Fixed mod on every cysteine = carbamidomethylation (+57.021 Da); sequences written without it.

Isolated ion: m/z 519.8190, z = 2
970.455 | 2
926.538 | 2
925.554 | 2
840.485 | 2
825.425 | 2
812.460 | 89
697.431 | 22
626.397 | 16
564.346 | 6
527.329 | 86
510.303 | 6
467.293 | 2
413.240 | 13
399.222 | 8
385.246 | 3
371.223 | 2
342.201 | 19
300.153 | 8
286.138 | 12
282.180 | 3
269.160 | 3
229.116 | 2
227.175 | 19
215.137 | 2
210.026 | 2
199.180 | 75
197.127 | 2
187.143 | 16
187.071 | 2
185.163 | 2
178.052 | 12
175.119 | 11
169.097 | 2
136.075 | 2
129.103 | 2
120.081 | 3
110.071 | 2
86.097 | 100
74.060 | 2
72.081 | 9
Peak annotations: 175.119 = y1 +R, 527.329 = y5, 626.397 = y6 +V, 697.431 = y7 +A, 812.460 = y8 +D, 227.175 = b2 +LI, 342.201 = b3 +D, 413.240 = b4 +A, 510.303 = y5-NH3, 199.180 = a2, 385.246 = a4, 169.097 = internal PA, 187.071 = internal DA, 197.127 = internal VP, 229.116 = internal ID, 282.180 = internal PAL, 286.138 = internal DAV, 300.153 = internal IDA, 399.222 = internal IDAV, 72.081 = imm V, 86.097 = imm L/I
Candidate peptides: {"LIDAVPALAR": "99%"}
Mods: none; Formula: C47H83N13O13; Monoisotopic mass: 1037.6233 Da; Intensity explained: 88%; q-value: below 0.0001; Stretches of unproven order: P6-A9

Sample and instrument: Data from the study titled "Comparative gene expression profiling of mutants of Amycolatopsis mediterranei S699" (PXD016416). The material is from Amycolatopsis mediterranei S699. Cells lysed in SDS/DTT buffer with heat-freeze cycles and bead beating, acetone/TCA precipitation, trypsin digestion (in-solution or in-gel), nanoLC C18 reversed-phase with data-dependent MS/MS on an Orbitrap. The sample: material: cells. Protease: trypsin. Analysis was carried out on Q Exactive.